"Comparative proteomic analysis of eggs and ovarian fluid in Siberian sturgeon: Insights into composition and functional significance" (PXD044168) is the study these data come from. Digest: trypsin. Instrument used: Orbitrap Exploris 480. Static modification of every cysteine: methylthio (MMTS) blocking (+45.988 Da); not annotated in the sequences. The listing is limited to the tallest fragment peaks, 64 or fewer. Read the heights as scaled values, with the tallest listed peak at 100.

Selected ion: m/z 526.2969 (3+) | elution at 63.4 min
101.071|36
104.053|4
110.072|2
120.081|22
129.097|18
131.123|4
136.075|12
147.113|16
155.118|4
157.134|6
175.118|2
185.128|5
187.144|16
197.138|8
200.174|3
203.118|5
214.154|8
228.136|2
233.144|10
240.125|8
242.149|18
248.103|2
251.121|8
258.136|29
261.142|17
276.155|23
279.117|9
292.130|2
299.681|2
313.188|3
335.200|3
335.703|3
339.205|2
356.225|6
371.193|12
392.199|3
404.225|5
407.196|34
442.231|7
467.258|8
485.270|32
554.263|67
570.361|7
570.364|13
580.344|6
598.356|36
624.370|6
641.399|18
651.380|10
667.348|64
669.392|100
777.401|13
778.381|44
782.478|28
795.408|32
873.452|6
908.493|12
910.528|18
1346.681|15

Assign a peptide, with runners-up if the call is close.
* KVQEIALQIFMEK 0.99

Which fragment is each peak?
669.39 (b_6), 554.26 (y_4), 667.35 (y_5), 778.38 (y_6-NH3), 101.07 (Imm-Q), 598.36 (b_5), 407.20 (y_3), 485.27 (b_4), 795.41 (y_6), 782.48 (b_7), 276.16 (y_2), 120.08 (Imm-F), 641.40 (a_6), 242.15 (LQ internal), 910.53 (b_8), 147.11 (y_1), 777.40 (y_6-H2O), 908.49 (y_7), 371.19 (QEI internal), 279.12 (FM internal), 214.15 (LQ-CO internal), 251.12 (FM-CO internal), 467.26 (b_4-H2O), 570.36 (a_5), 442.23 (QEIA internal), 157.13 (IA-CO internal), 580.34 (b_5-H2O), 185.13 (IA internal), 104.05 (Imm-M), 392.20 (IFM internal), 313.19 (ALQ internal), 200.17 (a_2), 335.20 (b_6(2+)), 299.68 (b_5(2+)), 228.14 (VQ internal), 339.21 (b_3-NH3)

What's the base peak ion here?
That's b_6 at m/z 669.392, in other words the first 6 residues (KVQEIA), charge 1+.

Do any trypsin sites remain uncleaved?
1, after K1.

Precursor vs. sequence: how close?
The calculated m/z comes out at 526.2971, for an error of -0.4 ppm.

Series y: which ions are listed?
y1, y2, y3, y4, y5, y6 and y7.